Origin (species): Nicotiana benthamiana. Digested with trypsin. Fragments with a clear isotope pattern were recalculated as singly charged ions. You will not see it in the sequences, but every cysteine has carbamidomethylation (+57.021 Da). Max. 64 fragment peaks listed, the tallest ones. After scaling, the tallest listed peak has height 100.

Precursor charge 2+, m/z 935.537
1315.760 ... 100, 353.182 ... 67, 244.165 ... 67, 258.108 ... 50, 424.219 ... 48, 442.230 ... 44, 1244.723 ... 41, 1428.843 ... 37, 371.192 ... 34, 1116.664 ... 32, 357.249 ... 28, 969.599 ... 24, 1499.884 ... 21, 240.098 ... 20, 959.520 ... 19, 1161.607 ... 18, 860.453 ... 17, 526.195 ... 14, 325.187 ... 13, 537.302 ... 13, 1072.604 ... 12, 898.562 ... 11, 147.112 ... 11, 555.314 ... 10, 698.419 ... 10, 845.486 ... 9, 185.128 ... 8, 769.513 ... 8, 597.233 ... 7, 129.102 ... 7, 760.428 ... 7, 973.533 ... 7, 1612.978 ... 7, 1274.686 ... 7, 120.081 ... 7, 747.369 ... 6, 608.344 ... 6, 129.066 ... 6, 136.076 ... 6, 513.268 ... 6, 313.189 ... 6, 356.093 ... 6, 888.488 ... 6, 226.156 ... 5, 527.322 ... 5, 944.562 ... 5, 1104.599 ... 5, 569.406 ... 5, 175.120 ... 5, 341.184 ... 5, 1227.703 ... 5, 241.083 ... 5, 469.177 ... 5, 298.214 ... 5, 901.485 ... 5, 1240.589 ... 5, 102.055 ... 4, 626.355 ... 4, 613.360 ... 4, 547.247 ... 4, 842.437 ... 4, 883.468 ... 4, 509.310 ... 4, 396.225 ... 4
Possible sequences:
1. EQLAIAQFAESLLVIPK (confidence 99%)
Chemical formula: C87H144N20O25
Matched intensity: 77%
Backbone bonds with an ion: 13 of 16
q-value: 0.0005
Precursor neutral mass: 1869.059 Da
Fragment ions: 1315.760 y12 | 353.182 b3-H2O | 244.165 y2 | 258.108 b2 | 424.219 b4-H2O | 442.230 b4 | 1244.723 y11 | 1428.843 y13 | 371.192 b3 | 1116.664 y10 | 357.249 y3 | 969.599 y9 | 1499.884 y14 | 240.098 b2-H2O | 537.302 b5-H2O | 898.562 y8 | 147.112 y1 | 555.314 b5 | 185.128 int. LA | 769.513 y7 | 129.102 y1-H2O | 1612.978 y15 | 120.081 imm F | 608.344 b6-H2O | 313.189 int. QLA | 226.156 y2-H2O | 527.322 a5 | 569.406 y5 | 1227.703 y11-NH3 | 241.083 b2-NH3 | 298.214 int. LAI | 901.485 b8 | 102.055 a1 | 626.355 b6 | 883.468 b8-H2O